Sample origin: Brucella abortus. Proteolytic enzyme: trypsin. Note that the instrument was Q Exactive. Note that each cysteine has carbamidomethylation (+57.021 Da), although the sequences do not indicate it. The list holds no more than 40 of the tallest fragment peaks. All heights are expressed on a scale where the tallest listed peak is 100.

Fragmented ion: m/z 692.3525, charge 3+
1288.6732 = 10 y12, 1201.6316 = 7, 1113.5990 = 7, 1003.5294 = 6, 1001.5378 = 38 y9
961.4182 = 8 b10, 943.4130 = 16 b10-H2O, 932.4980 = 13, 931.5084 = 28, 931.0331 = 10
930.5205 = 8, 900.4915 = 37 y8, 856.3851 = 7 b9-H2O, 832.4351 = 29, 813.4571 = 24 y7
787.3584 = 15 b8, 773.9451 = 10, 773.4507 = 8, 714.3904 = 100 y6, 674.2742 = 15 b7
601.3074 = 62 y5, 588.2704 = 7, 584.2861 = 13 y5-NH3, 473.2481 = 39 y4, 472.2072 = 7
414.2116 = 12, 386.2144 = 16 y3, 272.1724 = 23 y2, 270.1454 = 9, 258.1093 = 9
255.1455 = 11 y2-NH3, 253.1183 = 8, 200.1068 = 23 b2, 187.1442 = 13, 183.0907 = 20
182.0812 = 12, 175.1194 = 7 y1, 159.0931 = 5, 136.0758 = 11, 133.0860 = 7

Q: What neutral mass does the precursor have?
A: Evaluating 3 × (m/z − 1.00728) gives 2074.036 Da.

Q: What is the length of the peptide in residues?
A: Residue count: 20.

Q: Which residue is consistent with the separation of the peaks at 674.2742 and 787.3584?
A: The residue matching the gap of 113.0842 is leucine or isoleucine (L/I), residue mass 113.0841.

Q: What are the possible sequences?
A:
  AQGSSENISSLTSVIQSNPR (prob. 99%)